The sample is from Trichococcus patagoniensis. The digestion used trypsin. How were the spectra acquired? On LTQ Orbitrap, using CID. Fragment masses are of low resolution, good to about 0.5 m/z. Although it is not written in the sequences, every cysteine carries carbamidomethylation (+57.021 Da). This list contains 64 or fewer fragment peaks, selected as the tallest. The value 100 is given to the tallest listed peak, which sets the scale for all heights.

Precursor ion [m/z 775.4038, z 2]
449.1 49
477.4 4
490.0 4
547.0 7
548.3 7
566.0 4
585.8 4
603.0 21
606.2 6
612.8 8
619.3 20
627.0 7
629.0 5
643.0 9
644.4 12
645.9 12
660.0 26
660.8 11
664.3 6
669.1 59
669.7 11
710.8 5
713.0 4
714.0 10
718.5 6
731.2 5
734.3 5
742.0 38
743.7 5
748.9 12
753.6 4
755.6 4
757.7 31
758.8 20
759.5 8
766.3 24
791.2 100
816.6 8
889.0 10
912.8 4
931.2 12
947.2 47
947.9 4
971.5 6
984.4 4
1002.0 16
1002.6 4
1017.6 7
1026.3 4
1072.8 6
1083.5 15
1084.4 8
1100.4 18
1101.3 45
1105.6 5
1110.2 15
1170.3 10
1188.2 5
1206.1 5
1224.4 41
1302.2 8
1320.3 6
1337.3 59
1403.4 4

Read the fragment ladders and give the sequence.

With m/z 775.4038 and charge 2+, the precursor has a neutral mass of 1548.793 Da.

Reading the y ions from the C-terminus, with water plus a proton (19.018) as the start:
y? 449.1: +430.1 = a gap (residues unknown)
y? 548.3: +99.2 = V
y? 619.3: +71.0 = A
y? 734.3: +115.0 = D
y? 791.2: +56.9 = G
y? 947.2: +156.0 = possibly R, or G + V
y? 1110.2: +163.0 = tentatively Y
y? 1224.4: +114.2 = N
y? 1337.3: +112.9 = L/I
Delta (MH+ - last y): 212.5 = possibly D + P, or L/I + V

b ladder from the N-terminus, baseline proton = 1.007:
b? 603.0: +602.0 = a gap (residues unknown)
b? 660.0: +57.0 = G
b? 931.2: +271.2 = possibly D + R
b? 1101.3: +170.1 = possibly A + V, or G + L/I
b? 1188.2: +86.9 = S
b? 1403.4: +215.2 = possibly K/Q + S, or N + T
From the last b ion to the whole peptide (MH+, less water): 128.4 = K/Q

Between the cleavages of b 660.0 and y 791.2, by the precursor mass: 99.6 = V

Reading, N- to C-terminus: <gap 212.5>LN<gap 163.0>GVGDAVS<gap 215.2>(K/Q) (unresolved stretches are given as masses). L is written for L/I.

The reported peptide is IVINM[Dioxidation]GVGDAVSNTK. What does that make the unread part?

212.5 = IV (calculated 212.152)
163.0 = M[Dioxidation] (calculated 163.030)
215.2 = NT (calculated 215.091)
Peptide mass: 1548.782 Da (calculated).

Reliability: 90%
Fragment matches: 449.1 = y4, 548.3 = y5, 603.0 = b5, 612.8 = y12++, 619.3 = y6, 643.0 = b6-NH3, 660.0 = b6, 660.8 = b6 13C, 669.1 = y13++, 731.2 = a7, 734.3 = y7, 766.3 = p-H2O++, 791.2 = y8, 931.2 = b9, 947.2 = y10, 1083.5 = b11-H2O, 1101.3 = b11, 1110.2 = y11, 1170.3 = b12-H2O, 1188.2 = b12, 1224.4 = y12, 1320.3 = y13-NH3, 1337.3 = y13, 1403.4 = b14